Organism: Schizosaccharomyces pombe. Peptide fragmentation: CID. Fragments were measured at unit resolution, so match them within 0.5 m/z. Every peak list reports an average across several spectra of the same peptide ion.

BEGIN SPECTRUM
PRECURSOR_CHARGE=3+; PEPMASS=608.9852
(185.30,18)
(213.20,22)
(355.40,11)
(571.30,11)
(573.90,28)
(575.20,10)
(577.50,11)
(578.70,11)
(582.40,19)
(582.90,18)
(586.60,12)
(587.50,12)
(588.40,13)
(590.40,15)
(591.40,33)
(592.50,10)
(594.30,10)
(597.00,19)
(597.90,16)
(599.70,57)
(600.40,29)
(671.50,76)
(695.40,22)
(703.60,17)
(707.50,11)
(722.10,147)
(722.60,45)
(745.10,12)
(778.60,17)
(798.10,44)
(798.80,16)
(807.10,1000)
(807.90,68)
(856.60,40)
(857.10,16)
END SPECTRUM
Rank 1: IVGLTGSYEEIKDIC[Carbamidomethyl]K
Est. probability: 0.90
Modifications: carbamidomethylation on C15
Elemental formula: C80H133N19O27S
Intensity explained: 74%
Cleavages seen: 5 of 15
Protein match: Protein sco1 (sco1, O42899)
Taxon: Schizosaccharomyces pombe
Identified fragments:
213.20 b2
599.70 y9 2+
600.40 a7
671.50 y11 2+
722.10 y12 2+
798.10 y14-H2O 2+
807.10 y14 2+
856.60 y15 2+